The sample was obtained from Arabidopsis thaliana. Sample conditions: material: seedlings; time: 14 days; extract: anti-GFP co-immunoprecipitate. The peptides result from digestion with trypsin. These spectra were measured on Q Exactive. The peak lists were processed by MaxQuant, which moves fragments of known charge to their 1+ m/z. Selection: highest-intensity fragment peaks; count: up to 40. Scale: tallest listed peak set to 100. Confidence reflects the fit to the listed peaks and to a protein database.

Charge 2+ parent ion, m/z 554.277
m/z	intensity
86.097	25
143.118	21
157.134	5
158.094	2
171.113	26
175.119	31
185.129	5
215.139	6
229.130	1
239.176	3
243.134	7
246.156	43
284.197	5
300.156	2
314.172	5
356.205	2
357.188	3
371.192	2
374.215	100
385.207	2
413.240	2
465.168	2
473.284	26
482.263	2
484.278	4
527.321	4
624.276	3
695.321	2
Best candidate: VALEAC(+47.98)VQAR - 0.90
Elemental formula: C44H78N14O17S; Calculated monoisotopic mass: 1106.5390 Da; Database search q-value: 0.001; Measured neutral mass: 1106.539 Da; Residues whose order the peaks leave open: V1-A2
Fragment ions: 175.119 = y_1 | 246.156 = y_2 | 374.215 = y_3 | 473.284 = y_4 | 624.276 = y_5 | 695.321 = y_6 | 171.113 = b_2 | 284.197 = b_3 | 413.240 = b_4 | 484.278 = b_5 | 158.094 = y_1-NH3 | 229.130 = y_2-NH3 | 356.205 = y_3-H2O | 357.188 = y_3-NH3 | 143.118 = a_2 | 157.134 = int AL-CO | 185.129 = int AL | 215.139 = int LE-CO | 243.134 = int LE | 314.172 = int ALE | 385.207 = int ALEA | 465.168 = int LEAC(+47.98) | 86.097 = immonium L/I